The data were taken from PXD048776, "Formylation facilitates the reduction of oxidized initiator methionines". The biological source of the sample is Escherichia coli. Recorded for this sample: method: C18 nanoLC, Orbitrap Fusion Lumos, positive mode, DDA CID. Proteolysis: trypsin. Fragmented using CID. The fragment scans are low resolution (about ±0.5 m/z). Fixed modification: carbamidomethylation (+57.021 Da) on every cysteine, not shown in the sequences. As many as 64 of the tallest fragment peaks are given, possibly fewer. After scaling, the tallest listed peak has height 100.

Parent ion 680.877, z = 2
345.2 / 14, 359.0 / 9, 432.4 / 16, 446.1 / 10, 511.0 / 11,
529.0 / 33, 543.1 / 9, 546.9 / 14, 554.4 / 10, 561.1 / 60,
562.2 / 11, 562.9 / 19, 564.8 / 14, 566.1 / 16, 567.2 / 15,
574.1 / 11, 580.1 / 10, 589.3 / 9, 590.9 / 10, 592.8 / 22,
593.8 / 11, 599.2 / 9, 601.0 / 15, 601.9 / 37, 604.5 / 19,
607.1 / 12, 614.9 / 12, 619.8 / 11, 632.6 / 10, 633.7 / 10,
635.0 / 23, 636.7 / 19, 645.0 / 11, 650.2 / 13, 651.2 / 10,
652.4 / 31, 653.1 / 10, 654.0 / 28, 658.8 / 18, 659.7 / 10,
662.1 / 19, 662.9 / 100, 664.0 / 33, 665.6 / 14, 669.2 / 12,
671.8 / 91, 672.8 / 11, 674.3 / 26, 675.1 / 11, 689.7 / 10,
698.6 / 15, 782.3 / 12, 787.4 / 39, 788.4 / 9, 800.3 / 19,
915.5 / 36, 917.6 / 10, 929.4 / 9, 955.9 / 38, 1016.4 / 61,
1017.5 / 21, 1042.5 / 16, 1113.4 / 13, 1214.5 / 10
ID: TGWTQLIELATK
Estimated confidence: confident, 99%
Other contenders: nothing close
Calculated mass: 1359.7398 Da | Matched intensity: 39% | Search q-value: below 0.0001 | Protein's organism: Escherichia coli | Neutral mass: 1359.739 Da
Ion assignments:
* 561.1 = y5
* 674.3 = y6
* 787.4 = y7
* 915.5 = y8
* 1016.4 = y9
* 601.9 = y10²⁺
* 345.2 = b3
* 446.1 = b4
* 574.1 = b5
* 800.3 = b7
* 929.4 = b8
* 1042.5 = b9
* 1214.5 = b11
* 669.2 = b6-H2O
* 782.3 = b7-H2O
* 671.8 = p-H2O²⁺
* 562.2 = y5 13C
* 788.4 = y7 13C
* 1017.5 = y9 13C